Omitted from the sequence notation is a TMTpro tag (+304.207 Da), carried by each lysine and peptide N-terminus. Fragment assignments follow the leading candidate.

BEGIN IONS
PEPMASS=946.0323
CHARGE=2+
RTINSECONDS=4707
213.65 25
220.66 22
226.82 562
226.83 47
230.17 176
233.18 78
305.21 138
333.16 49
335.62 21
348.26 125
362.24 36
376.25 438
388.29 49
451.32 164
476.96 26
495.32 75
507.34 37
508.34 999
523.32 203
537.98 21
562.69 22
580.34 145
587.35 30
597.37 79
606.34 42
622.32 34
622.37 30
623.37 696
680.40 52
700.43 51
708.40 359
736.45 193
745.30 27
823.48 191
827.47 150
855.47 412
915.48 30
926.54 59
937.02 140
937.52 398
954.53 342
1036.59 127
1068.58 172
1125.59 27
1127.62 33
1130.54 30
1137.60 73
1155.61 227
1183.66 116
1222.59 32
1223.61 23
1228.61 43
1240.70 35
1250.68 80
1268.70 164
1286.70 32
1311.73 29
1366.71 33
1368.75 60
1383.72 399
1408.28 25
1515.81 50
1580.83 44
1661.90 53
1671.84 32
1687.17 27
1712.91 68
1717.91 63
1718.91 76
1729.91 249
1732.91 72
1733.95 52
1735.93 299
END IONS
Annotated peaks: 451.32 is y1; 508.34 is y2; 623.37 is y3; 736.45 is y4; 823.48 is y5; 937.52 is y6; 1036.59 is y7; 1183.66 is y8; 1311.73 is y9; 1368.75 is y10; 1515.81 is y11; 376.25 is b1; 523.32 is b2; 580.34 is b3; 708.40 is b4; 855.47 is b5; 954.53 is b6; 1068.58 is b7; 1155.61 is b8; 1268.70 is b9; 1383.72 is b10; 606.34 is y3-NH3; 1137.60 is b8-H2O; 1250.68 is b9-H2O; 1366.71 is b10-NH3; 348.26 is a1; 495.32 is a2; 680.40 is a4; 827.47 is a5; 926.54 is a6; 1127.62 is a8; 1240.70 is a9; 937.02 is prec-H2O 2+; 333.16 is internal-FGQ; 305.21 is cleaved tag
Top candidate: AFGQFVNSLN(deam)GK
Probability correct: 99%
Modifications: deamidation on N10
Formula: C74[13C]14H137N17[15N]4O24
Monoisotopic mass: 1890.0496 Da
Mass error: +0.2 ppm
Explained intensity: 72%
Bonds covered: 11 of 11
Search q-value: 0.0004
Protein: Leucine dehydrogenase (Bd2028, Q6MLI1)
Order taken from the database: none

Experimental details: Peptides were generated by digestion with trypsin. The spectra were recorded on Orbitrap Fusion Lumos.